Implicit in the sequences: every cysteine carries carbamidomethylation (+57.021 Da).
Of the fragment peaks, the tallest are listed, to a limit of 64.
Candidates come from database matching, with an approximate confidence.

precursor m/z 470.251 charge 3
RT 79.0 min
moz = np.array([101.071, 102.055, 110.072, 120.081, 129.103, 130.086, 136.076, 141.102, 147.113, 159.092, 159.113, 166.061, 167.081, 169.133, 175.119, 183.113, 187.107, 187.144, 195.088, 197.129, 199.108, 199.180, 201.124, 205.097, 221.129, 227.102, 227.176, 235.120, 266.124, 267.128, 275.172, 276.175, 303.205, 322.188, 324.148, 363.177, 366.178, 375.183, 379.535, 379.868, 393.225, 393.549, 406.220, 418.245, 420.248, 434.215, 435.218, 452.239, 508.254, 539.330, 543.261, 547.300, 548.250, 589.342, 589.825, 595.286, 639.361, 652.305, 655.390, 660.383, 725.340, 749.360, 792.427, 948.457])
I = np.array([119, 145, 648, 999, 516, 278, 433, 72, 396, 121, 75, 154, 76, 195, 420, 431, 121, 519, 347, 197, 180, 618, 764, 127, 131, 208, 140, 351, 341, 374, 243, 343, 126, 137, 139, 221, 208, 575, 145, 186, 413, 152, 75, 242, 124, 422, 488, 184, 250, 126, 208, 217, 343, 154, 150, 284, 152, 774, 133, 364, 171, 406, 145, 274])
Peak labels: 110.072 is imm(H); 120.081 is imm(F); 175.119 is y(1); 199.180 is a(2); 227.176 is b(2); 266.124 is internal-HGA; 322.188 is y(2); 363.177 is internal-PHGA; 366.178 is y(7)-H2O^2; 375.183 is y(7)^2; 393.225 is y(3); 434.215 is internal-PHGAA; 508.254 is y(4); 543.261 is y(11)^2; 589.342 is b(6); 595.286 is y(5); 652.305 is y(6); 660.383 is b(7); 749.360 is y(7); 948.457 is y(10)
Interpretation: LLPHGAAPGSDAFR
Confidence in the match: 99%
Modifications: none | Theoretical neutral mass: 1407.7259 Da | Backbone bonds with an ion: 11 of 13 | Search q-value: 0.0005 | Residues whose order the peaks leave open: G5-A6

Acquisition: Recorded for this sample: organism: Gallus gallus; fraction: high-pH fraction 7. The digesting enzyme was trypsin. Instrument: Q Exactive; fragmentation: HCD.